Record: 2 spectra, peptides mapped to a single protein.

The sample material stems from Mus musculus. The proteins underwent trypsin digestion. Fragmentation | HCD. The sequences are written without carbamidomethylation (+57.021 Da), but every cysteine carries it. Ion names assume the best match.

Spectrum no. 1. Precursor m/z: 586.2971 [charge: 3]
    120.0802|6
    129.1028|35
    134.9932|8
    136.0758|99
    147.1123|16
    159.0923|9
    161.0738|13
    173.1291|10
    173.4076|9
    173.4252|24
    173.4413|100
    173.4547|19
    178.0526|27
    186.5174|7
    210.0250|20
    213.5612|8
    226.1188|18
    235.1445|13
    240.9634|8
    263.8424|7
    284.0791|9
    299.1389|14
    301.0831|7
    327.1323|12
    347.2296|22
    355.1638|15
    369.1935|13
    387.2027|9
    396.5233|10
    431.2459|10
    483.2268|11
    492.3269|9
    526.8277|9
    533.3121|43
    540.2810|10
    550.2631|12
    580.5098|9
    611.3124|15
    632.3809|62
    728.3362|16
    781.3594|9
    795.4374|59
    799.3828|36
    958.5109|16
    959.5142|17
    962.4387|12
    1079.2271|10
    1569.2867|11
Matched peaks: 147.1123: y1 +K, 347.2296: y3 +TV, 533.3121: y4 +W, 632.3809: y5 +V, 795.4374: y6 +Y, 958.5109: y7 +Y, 728.3362: b7, 799.3828: b8 +A, 962.4387: b9 +Y, 129.1028: y1-H2O, 781.3594: b8-H2O, 161.0738: a2, 226.1188: int PQ, 299.1389: int YY-CO, 327.1323: int YY, 355.1638: int PQE, 369.1935: int VWT-H2O, 387.2027: int VWT, 550.2631: int YVWT, 136.0758: immonium Y, 159.0923: immonium W, 959.5142: y7 13C
What it could be:
1. GMKPQEGAYYVWTVK (prob. 0.99)

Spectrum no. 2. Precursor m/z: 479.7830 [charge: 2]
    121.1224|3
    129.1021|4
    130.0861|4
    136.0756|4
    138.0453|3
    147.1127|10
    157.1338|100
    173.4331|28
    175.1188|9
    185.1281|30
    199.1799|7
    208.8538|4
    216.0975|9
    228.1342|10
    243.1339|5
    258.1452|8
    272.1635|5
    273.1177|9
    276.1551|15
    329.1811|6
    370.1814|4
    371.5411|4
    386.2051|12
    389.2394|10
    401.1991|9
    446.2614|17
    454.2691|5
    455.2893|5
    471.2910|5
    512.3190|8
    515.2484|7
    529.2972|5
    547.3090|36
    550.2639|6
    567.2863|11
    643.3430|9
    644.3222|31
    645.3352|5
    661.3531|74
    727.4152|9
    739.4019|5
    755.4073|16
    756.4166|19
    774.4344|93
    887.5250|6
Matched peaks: 147.1127: y1 +K, 276.1551: y2 +E, 389.2394: y3 +L, 446.2614: y4 +G, 547.3090: y5 +T, 661.3531: y6 +N, 774.4344: y7 +L, 887.5250: y8 +L, 185.1281: b2 +AL, 129.1021: y1-H2O, 130.0861: y1-NH3, 258.1452: y2-H2O, 529.2972: y5-H2O, 643.3430: y6-H2O, 644.3222: y6-NH3, 157.1338: a2, 216.0975: int NT, 228.1342: int LN, 243.1339: int LE, 273.1177: int NTG, 329.1811: int LNT, 386.2051: int LNTG
What it could be:
1. ALLNTGLEK (prob. 0.99)

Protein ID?
Spermatogenesis-associated protein 20 (Spata20, Q80YT5).

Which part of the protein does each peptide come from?
GMKPQEGAYYVWTVK (396-410), ALLNTGLEK (483-491).

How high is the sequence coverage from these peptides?
24 of 790 residues (3%).